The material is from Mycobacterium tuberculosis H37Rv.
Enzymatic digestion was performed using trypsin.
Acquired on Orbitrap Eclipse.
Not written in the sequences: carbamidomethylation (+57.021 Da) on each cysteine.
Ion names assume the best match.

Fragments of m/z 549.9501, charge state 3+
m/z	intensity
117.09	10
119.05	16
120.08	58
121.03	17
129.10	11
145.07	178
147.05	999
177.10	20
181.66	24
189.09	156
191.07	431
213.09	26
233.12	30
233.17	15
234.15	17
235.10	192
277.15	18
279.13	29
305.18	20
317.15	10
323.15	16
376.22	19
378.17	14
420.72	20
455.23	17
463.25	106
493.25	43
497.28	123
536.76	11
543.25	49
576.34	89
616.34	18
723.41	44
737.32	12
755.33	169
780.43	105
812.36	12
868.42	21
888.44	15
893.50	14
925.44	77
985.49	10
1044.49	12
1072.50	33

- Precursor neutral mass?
  First m/z − 1.00728, then × 3: 1646.828 Da.

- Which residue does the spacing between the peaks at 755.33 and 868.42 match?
  It works out to 113.09, which fits leucine or isoleucine (L/I) (residue mass 113.08).

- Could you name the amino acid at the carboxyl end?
  Lysine, K.

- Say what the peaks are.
  234.15: y2
305.18: y3
376.22: y4
463.25: y5
576.34: y6
723.41: y7
780.43: y8
543.25: b5
755.33: b7
378.17: b7^2
868.42: b8
925.44: b9
1072.50: b10
536.76: b10^2
129.10: y1-18
737.32: b7-18
317.15: internal SAAS
120.08: imm F

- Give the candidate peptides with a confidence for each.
  AERGEPDLGFISAASK - secure

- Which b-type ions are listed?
  b5, b7, b8, b9 and b10.

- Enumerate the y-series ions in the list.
  y2, y3, y4, y5, y6, y7 and y8.

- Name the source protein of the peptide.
  Probable acyl-CoA dehydrogenase FadE25 (fadE25, P9WQG1), residues 315 to 330.

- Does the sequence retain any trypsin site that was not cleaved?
  1 in total, after R3.